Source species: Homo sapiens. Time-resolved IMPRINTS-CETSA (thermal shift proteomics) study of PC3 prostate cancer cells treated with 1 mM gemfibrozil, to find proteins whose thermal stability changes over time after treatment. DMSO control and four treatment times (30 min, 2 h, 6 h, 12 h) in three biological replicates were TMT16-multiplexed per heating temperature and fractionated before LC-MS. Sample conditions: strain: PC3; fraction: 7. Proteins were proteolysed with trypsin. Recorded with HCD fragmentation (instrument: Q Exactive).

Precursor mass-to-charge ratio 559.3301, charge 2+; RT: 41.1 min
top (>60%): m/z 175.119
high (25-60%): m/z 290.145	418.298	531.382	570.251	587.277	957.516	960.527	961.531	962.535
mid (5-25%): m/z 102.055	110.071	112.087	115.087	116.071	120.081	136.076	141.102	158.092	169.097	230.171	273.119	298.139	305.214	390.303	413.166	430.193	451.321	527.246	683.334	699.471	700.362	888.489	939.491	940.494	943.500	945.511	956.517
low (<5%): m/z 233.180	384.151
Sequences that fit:
* (+304.21)-ILPAEDR (prob. 99%)
Error: -0.6 ppm
Intensity explained: 59%
Backbone bonds with an ion: 5 of 6
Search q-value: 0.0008
From protein: PALM2-AKAP2 fusion protein (PALM2AKAP2, Q9Y2D5)
Position in protein: 874-880
Protein's organism: Homo sapiens
Residues the ladder does not order: P3-A4
Identified fragments: immonium E 102.055 | immonium R-NH3 112.087 | internal PA-CO 141.102 | y1-NH3 158.092 | internal PA 169.097 | y1 175.119 | y2-NH3 273.119 | y2 290.145 | internal PAE 298.139 | whole tag 305.214 | a1 390.303 | internal PAED 413.166 | b1 418.298 | b2 531.382 | y5-NH3 570.251 | y5 587.277 | y6-NH3 683.334 | b4 699.471 | y6 700.362